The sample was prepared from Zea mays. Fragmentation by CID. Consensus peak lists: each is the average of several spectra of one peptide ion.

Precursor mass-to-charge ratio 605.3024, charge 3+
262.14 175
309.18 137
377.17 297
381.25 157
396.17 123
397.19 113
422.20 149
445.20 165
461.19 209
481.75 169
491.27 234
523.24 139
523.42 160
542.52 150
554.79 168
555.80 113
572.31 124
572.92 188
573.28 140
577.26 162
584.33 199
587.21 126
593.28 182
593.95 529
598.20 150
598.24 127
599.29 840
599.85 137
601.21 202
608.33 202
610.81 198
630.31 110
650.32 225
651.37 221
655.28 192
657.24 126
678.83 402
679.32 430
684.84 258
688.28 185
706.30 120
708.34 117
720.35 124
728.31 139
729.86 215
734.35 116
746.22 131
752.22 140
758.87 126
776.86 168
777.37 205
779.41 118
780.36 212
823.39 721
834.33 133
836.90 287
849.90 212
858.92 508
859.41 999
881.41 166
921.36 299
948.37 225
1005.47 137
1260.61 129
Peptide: PATSTPKPISQEEAN[+0.9840]SR
ID confidence: very strong, 99%
Theoretical neutral mass: 1812.8854 Da
Intensity explained: 47%
Residues whose order the peaks leave open: T3-T5, K7-I9, E13-A14, S16-R17
Identified fragments:
262.14,y2
377.17,y3
577.26,y5
706.30,y6
834.33,y7
921.36,y8
461.19,y8++
630.31,y11++
678.83,y12++
823.39,y15++
858.92,y16++
554.79,b11++
776.86,b15++
688.28,y6-H2O
720.35,y13-H2O++
849.90,y16-H2O++
481.75,b10-H2O++
610.81,b12-NH3++
599.29,p-H2O+++
651.37,int(PKPISQ)
777.37,b15++ iso1
859.41,y16++ iso1